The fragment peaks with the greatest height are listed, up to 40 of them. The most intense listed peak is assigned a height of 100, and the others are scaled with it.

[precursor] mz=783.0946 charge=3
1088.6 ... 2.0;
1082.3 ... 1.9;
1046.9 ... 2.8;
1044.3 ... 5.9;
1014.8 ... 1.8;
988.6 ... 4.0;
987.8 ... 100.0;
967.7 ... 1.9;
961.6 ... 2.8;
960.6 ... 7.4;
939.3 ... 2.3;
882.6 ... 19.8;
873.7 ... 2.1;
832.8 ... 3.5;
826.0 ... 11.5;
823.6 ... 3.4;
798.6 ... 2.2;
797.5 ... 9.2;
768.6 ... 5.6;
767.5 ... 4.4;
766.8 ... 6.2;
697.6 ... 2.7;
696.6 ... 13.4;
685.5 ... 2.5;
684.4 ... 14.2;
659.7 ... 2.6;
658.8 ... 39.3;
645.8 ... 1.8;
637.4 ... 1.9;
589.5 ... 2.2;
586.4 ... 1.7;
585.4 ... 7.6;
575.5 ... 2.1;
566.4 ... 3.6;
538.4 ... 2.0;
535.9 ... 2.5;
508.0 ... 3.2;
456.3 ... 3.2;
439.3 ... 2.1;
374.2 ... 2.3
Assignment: EMLPILDK[Label:13C(6)15N(2)]PTIQYIVEEAAR[Label:13C(6)15N(4)]
Estimated confidence: 99%
Modified residues: a heavy SILAC label on K8 and a heavy SILAC label on R20; Elemental formula: C93[13C]12H173N19[15N]6O32S; Cleavages seen: 12 of 19; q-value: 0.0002; Source protein: UTP--glucose-1-phosphate uridylyltransferase (gtaB, Q99RD4); Position in protein: 28-47; Species: Staphylococcus aureus; Observed mass: 2346.262 Da; Residues the ladder does not order: E1-M2, K8-I11, E17-A18, A19-R20
Marked peaks:
1088.6 ... 2.0 [y9];
1082.3 ... 1.9 [?];
1046.9 ... 2.8 [b18++];
1044.3 ... 5.9 [y18++];
1014.8 ... 1.8 [?];
988.6 ... 4.0 [?];
987.8 ... 100.0 [y17++];
967.7 ... 1.9 [?];
961.6 ... 2.8 [y8 M+1];
960.6 ... 7.4 [y8];
939.3 ... 2.3 [y16++];
882.6 ... 19.8 [?];
873.7 ... 2.1 [?];
832.8 ... 3.5 [?];
826.0 ... 11.5 [y14++];
823.6 ... 3.4 [?];
798.6 ... 2.2 [y7 M+1];
797.5 ... 9.2 [y7];
768.6 ... 5.6 [y13++];
767.5 ... 4.4 [?];
766.8 ... 6.2 [?];
697.6 ... 2.7 [?];
696.6 ... 13.4 [y18+++];
685.5 ... 2.5 [?];
684.4 ... 14.2 [y6];
659.7 ... 2.6 [?];
658.8 ... 39.3 [y17+++];
645.8 ... 1.8 [?];
637.4 ... 1.9 [?];
589.5 ... 2.2 [?];
586.4 ... 1.7 [y5 M+1];
585.4 ... 7.6 [y5];
575.5 ... 2.1 [?];
566.4 ... 3.6 [b5-H2O];
538.4 ... 2.0 [?];
535.9 ... 2.5 [?];
508.0 ... 3.2 [?];
456.3 ... 3.2 [y4];
439.3 ... 2.1 [y4-NH3];
374.2 ... 2.3 [b3]

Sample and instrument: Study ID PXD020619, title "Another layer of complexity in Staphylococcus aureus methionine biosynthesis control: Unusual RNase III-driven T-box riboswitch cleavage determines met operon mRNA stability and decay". Sample origin: Staphylococcus aureus subsp. aureus str. Newman. The digest was prepared with trypsin. The fragment scans are low resolution (about ±0.5 m/z).